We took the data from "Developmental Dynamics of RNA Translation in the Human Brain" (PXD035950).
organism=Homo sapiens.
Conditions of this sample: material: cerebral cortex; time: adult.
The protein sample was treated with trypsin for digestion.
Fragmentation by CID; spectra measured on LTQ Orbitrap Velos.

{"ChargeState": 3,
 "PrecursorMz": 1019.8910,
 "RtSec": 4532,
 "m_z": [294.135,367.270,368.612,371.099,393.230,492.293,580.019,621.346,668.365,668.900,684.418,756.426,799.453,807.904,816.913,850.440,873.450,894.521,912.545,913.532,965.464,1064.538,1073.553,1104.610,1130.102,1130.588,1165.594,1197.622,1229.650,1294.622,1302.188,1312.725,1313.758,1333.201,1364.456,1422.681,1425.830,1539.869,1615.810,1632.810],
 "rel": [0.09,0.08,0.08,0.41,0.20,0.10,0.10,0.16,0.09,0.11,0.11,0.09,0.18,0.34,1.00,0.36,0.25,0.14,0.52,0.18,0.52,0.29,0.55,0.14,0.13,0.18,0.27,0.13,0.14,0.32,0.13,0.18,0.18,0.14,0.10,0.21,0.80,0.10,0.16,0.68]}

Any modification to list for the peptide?
No modifications to list.

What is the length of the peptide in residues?
Its length is 27 residues.

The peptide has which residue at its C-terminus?
R, that is, arginine.

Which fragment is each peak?
y3 (393.230); y4 (492.293); y7 (850.440); y8 (965.464); y9 (1064.538); y10 (1165.594); y11 (1294.622); y12 (1422.681); y14 (1632.810); y14 2+ (816.913); y15 2+ (873.450); y19 2+ (1073.553); y20 2+ (1130.102); y23 2+ (1302.188); b7 (799.453); b8 (912.545); b13 (1425.830); b20 2+ (1104.610); b24 2+ (1333.201); y14-NH3 (1615.810); y14-H2O 2+ (807.904); b8-H2O (894.521)

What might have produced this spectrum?
LIDIKDTLPVGFIPIQETVDTQEVAFR (0.99)